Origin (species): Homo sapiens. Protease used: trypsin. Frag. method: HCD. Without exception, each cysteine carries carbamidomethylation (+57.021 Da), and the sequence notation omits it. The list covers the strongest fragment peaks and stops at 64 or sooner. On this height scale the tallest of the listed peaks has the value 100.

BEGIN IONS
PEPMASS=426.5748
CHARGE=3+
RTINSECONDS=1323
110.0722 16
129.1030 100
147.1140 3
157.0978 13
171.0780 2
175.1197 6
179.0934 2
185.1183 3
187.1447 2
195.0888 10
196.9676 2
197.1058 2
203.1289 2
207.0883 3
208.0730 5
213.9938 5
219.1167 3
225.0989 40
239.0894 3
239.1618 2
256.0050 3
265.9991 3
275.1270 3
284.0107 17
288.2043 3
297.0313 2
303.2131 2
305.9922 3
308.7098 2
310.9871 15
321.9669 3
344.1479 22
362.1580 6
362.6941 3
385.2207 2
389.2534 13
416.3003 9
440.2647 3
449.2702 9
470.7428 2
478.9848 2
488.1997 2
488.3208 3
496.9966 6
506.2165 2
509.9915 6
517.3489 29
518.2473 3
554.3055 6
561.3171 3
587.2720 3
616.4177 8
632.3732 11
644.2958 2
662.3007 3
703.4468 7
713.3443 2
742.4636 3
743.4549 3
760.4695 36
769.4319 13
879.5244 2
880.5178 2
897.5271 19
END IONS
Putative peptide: GVSHHGSVTIRK - 99%
Molecular formula: C54H92N20O16; Calculated mass: 1276.7000 Da; Mass error: +2.0 ppm; Explained intensity: 69%; Species: Homo sapiens; Neutral mass: 1276.703 Da
Peaks accounted for:
y1 147.1140
y2 303.2131
y3 416.3003
y4 517.3489
y5 616.4177
y5^2+ 308.7098
y6 703.4468
y7 760.4695
y8 897.5271
y8^2+ 449.2702
y10^2+ 561.3171
b2 157.0978
b5 518.2473
b7 662.3007
y7-18 742.4636
y7-17 743.4549
y8-18 879.5244
y8-18^2+ 440.2647
b7-18 644.2958
a2 129.1030
internal HG 195.0888
internal SH-28 197.1058
internal SH-18 207.0883
internal SH 225.0989
internal HH 275.1270
internal SHH-18 344.1479
internal SHH 362.1580
Imm-H 110.0722